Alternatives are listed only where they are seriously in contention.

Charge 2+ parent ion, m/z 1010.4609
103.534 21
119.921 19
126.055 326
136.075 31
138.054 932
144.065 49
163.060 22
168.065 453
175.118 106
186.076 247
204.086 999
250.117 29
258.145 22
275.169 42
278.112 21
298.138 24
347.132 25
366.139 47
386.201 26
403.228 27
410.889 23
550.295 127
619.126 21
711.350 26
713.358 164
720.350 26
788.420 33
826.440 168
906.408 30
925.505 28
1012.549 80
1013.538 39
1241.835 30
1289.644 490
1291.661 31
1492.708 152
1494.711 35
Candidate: N(HexNAc2Hex2)YSVLYFQQK - 90%
Mods: an N-glycan of composition HexNAc2Hex2 on N1
Calculated mass: 2018.9096 Da
Precursor error: -1.2 ppm
Bonds covered: 7 of 9
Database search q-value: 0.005
Source protein: Lysosomal Pro-X carboxypeptidase (PRCP, P42785)
Location: 47-56
Protein's organism: Homo sapiens
Order taken from the database: N1-Y2, Q9-K10
Matched peaks:
136.075: immonium Y
138.054: ox HexNAc fragment
144.065: ox HexNAc fragment
168.065: ox HexNAc-2H2O
186.076: ox HexNAc-H2O
204.086: ox HexNAc
250.117: a2
258.145: y2-NH3
275.169: y2
278.112: b2
347.132: b3-H2O
366.139: ox HexHexNAc
386.201: y3-NH3
403.228: y3
550.295: y4
713.358: y5
826.440: y6
925.505: y7
1012.549: y8
1289.644: Y0
1492.708: Y1

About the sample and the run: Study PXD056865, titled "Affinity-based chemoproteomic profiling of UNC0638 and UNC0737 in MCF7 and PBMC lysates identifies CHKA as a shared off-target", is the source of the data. The sample material stems from Homo sapiens. The digesting enzyme was trypsin. Acquisition was done on Q Exactive. Fragments with a clear isotope pattern were recalculated as singly charged ions.